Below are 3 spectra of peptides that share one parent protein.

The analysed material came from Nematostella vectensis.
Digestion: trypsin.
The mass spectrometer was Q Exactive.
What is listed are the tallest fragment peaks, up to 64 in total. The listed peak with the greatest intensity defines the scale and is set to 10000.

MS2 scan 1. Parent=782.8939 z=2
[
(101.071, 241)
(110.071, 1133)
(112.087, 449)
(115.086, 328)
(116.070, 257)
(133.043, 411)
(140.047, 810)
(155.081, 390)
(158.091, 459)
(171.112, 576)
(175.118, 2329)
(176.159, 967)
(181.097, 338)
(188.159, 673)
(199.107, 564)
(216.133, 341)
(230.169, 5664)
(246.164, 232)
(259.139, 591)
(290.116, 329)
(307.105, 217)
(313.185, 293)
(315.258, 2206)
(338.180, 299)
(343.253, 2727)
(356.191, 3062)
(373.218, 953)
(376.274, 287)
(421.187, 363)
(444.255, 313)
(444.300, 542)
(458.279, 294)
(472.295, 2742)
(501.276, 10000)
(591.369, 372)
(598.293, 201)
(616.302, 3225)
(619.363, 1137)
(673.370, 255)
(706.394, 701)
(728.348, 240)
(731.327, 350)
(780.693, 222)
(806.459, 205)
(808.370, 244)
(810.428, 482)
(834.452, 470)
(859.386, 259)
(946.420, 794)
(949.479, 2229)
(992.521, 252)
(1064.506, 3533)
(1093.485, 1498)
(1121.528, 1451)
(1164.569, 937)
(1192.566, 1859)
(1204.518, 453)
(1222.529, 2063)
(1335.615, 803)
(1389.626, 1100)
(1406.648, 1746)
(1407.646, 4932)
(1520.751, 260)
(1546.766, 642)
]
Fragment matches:
175.118	y1
373.218	y3
444.255	y4
501.276	y5
616.302	y6
731.327	y7
859.386	y8
946.420	y9
1093.485	y10
1222.529	y11
343.253	b1
472.295	b2
619.363	b3
706.394	b4
834.452	b5
949.479	b6
1064.506	b7
1121.528	b8
1192.566	b9
158.091	y1-NH3
259.139	y2-NH3
356.191	y3-NH3
598.293	y6-H2O
421.187	y8-H2O²⁺
1204.518	y11-H2O
315.258	a1
444.300	a2
591.369	a3
806.459	a5
1164.569	a9
171.112	internal-PT-CO
181.097	internal-PT-H2O
199.107	internal-PT
101.071	imm(Q)
112.087	imm(R-NH3)
230.169	whole tag
Best candidate: [TMT6plex]-IEFSQDDGAPTR (almost certain)

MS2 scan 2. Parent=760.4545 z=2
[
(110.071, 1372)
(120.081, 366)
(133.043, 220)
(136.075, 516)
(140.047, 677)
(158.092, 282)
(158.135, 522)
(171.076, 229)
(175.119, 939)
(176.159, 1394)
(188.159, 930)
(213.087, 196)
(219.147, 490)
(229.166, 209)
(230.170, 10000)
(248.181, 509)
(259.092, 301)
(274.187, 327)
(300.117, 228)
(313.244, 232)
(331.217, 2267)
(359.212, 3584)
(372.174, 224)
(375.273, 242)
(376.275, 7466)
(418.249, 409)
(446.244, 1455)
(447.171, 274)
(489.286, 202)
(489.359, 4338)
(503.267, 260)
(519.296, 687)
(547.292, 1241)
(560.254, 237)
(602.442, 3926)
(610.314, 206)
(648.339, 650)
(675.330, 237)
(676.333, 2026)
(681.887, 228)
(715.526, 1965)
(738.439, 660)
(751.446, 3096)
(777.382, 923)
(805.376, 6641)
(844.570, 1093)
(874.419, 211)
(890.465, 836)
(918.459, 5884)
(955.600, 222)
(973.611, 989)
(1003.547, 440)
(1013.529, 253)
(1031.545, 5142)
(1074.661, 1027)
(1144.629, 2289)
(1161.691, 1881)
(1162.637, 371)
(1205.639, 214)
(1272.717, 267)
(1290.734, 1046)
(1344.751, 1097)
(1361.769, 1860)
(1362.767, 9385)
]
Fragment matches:
376.275	y1
489.359	y2
602.442	y3
715.526	y4
844.570	y5
973.611	y6
1074.661	y7
1161.691	y8
359.212	b1
446.244	b2
547.292	b3
676.333	b4
805.376	b5
918.459	b6
1031.545	b7
1144.629	b8
955.600	y6-H2O
1013.529	b7-H2O
331.217	a1
418.249	a2
519.296	a3
648.339	a4
777.382	a5
890.465	a6
1003.547	a7
751.446	precursor-H2O²⁺
259.092	internal-EE
372.174	internal-EEI
447.171	internal-STEE
230.170	whole tag
Best candidate: [TMT6plex]-ESTEEILLK[TMT6plex] (almost certain)

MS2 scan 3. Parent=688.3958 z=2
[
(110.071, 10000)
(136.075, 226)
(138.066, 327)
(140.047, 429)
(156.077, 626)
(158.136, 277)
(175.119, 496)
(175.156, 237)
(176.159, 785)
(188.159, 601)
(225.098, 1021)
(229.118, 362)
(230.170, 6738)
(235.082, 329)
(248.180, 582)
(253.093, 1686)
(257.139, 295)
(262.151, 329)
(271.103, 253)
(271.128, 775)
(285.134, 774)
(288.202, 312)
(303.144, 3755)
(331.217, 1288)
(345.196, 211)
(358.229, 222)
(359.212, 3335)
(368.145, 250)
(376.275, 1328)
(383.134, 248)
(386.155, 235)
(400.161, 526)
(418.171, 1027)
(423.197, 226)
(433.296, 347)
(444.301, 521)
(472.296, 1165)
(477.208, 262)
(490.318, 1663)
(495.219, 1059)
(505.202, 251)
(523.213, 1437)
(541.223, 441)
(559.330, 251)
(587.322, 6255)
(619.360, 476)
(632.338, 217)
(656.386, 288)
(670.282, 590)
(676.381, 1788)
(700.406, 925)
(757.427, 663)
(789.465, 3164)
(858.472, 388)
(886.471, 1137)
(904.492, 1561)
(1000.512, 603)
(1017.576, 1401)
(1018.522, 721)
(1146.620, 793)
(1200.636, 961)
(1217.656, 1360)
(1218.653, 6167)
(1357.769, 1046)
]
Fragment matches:
376.275	y1
490.318	y2
619.360	y3
676.381	y4
789.465	y5
904.492	y6
1017.576	y7
359.212	b1
472.296	b2
587.322	b3
700.406	b4
757.427	b5
886.471	b6
1000.512	b7
331.217	a1
444.301	a2
559.330	a3
858.472	a6
230.170	whole tag
Best candidate: [TMT6plex]-EIDLGENK[TMT6plex] (almost certain)

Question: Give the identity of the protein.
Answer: PLAT domain-containing protein (NEMVEDRAFT_v1g60205, A7RES4).

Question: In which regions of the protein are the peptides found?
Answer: IEFSQDDGAPTR (195-206), ESTEEILLK (317-325), EIDLGENK (734-741).

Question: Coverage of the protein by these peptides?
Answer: Coverage = 29/804 residues = 4%.